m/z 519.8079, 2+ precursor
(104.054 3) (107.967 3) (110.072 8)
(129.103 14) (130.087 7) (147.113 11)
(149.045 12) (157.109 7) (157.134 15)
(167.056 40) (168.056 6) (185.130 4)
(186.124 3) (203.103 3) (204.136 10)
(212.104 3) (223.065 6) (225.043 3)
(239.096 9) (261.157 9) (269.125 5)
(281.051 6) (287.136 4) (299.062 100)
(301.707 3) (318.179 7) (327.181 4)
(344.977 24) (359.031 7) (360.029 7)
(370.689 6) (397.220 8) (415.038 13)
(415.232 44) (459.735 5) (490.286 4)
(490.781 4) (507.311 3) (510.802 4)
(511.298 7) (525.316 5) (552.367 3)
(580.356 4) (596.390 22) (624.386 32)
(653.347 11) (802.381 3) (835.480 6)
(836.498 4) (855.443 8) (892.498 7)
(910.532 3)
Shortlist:
1) RPAVTVPGGGK (prob. 99%)
Chemical formula: C45H79N15O13
Calculated monoisotopic mass: 1037.5982 Da
Precursor error: +3.0 ppm
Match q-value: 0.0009
Protein: Mucin-2 (MUC2, Q02817)
Organism: Homo sapiens
Precursor neutral mass: 1037.601 Da
Fragment assignments:
147.11 y1 +K
204.14 y2 +G
261.16 y3 +G
318.18 y4 +G
415.23 y5 +P
525.32 b5
624.39 b6 +V
835.48 b9 +PGG
892.50 b10 +G
129.10 y1-H2O
130.09 y1-NH3
186.12 y2-H2O
507.31 b5-H2O
596.39 a6
510.80 parent-H2O++
511.30 parent-NH3++
212.10 internal-PGG
269.13 internal-PGGG

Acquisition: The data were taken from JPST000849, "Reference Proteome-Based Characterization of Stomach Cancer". Origin (species): Homo sapiens. Recorded for this sample: strain: SNU-16; material: cells; health: stomach cancer; fraction: fraction 6. The protease used was trypsin. The fragmentation method was HCD, and the measurements were made on Q Exactive.